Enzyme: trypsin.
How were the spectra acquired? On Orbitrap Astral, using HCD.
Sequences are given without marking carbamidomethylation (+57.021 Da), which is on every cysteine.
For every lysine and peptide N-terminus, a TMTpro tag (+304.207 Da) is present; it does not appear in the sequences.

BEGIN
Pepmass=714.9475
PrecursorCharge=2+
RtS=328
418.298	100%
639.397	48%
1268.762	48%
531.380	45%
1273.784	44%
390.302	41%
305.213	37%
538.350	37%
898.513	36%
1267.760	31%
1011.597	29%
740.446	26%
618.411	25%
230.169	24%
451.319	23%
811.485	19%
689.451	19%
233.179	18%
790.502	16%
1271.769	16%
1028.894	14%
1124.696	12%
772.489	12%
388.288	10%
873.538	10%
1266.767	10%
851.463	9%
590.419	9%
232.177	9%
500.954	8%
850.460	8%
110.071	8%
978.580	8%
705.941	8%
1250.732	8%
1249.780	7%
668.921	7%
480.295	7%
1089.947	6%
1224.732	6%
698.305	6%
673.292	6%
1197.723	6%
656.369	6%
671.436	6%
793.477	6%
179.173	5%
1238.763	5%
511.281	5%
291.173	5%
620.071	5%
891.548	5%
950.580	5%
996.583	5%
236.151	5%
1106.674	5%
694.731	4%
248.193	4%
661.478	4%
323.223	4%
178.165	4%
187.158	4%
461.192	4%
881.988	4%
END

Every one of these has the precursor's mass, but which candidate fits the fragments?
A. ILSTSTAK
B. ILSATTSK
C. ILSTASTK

B, namely ILSATTSK.

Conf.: firm, 99%
Peak annotations:
- intact tag, 305.213
- a1, 390.302
- b1, 418.298
- y1, 451.319
- b2, 531.380
- y2, 538.350
- a3, 590.419
- b3, 618.411
- y3, 639.397
- b4-H2O, 671.436
- b4, 689.451
- prec-H2O 2+, 705.941
- y4, 740.446
- b5-H2O, 772.489
- b5, 790.502
- y5-H2O, 793.477
- y5, 811.485
- b6-H2O, 873.538
- b6, 891.548
- y6, 898.513
- a7, 950.580
- b7, 978.580
- y7, 1011.597